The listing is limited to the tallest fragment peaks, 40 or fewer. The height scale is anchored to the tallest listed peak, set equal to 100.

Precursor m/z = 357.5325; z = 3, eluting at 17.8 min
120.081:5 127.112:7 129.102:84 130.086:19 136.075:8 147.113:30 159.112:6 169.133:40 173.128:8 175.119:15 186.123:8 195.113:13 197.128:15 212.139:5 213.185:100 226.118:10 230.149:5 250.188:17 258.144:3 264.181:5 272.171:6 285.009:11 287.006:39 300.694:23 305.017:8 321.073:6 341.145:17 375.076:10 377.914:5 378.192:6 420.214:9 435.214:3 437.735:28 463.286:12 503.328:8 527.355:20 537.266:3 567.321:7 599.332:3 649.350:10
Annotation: 147.11 [y1 +K] | 463.29 [y4 +STK] | 649.35 [y6 +DA] | 437.74 [y8++ +PQ] | 197.13 [b2 +PV] | 537.27 [b5 +PQD] | 129.10 [y1-H2O] | 130.09 [y1-NH3] | 169.13 [a2] | 341.15 [int PQD]
Likeliest peptide: PVPQDASTKK 99%
Modifications: none | Elemental formula: C46H79N13O16 | Precursor error: -1.0 ppm | Share of listed intensity explained: 40% | Bond coverage: 5 of 9 | Organism: Homo sapiens | Measured neutral mass: 1069.576 Da | Stretches of unproven order: P1-V2, P3-Q4, S7-K9

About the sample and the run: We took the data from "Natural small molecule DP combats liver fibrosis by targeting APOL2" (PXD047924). Species of origin: Homo sapiens. The sample: strain: LX-2; material: hepatic stellate cell lysate (in vitro labeling); comparison: 10 µM DP-PT probe versus 10 µM DP-PT probe plus 50 µM DP. Proteins were digested with trypsin. Acquired on Q Exactive with HCD.